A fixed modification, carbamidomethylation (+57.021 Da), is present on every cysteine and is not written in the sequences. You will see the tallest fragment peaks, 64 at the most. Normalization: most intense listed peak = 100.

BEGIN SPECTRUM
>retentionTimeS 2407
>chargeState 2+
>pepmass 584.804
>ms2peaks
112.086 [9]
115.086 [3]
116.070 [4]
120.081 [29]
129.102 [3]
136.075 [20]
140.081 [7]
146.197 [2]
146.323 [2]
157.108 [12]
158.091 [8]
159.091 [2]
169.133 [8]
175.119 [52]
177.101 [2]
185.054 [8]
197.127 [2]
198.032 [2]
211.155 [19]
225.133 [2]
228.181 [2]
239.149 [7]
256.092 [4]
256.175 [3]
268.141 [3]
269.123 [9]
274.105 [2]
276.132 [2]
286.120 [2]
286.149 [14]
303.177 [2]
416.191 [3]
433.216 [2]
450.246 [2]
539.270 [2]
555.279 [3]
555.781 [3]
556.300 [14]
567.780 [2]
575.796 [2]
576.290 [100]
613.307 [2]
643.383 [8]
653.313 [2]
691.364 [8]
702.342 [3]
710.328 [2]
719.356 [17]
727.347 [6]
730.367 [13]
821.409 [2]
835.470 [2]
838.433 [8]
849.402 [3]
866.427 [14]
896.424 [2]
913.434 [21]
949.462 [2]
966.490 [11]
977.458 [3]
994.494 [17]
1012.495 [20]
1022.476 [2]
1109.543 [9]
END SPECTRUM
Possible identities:
#1 RVWNYFQR (near certain)
Modifications: none
Theoretical neutral mass: 1167.5938 Da
Matched intensity: 76%
Bonds covered: 7 of 7
Protein match: Autotaxin (ENPP2, Q13822)
Residues: 711-718
Observed mass: 1167.593 Da
Assignments: 112.09 (immonium R-NH3), 120.08 (immonium F), 136.08 (immonium Y), 157.11 (y1-H2O), 158.09 (y1-NH3), 159.09 (immonium W), 175.12 (y1), 228.18 (a2), 239.15 (b2-NH3), 256.18 (b2), 276.13 (int. FQ), 286.15 (y2-NH3), 303.18 (y2), 433.22 (y3-NH3), 450.25 (y3), 539.27 (b4-NH3), 556.30 (b4), 575.80 (p-H2O++), 576.29 (p-NH3++), 613.31 (y4), 691.36 (a5), 702.34 (b5-NH3), 710.33 (y5-NH3), 719.36 (b5), 727.35 (y5), 838.43 (a6), 849.40 (b6-NH3), 866.43 (b6), 913.43 (y6), 966.49 (a7), 977.46 (b7-NH3), 994.49 (b7), 1012.50 (y7)

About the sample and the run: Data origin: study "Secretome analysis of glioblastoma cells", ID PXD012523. Sample: Homo sapiens. Experimental condition: strain: LN308 glioblastoma cell line; material: conditioned medium (secretome); medium: serum-free DMEM; extract: ethanol-precipitated proteins, tryptic digest. The peptides come from proteins digested with trypsin. MS2 spectra: HCD, acquired on Q Exactive.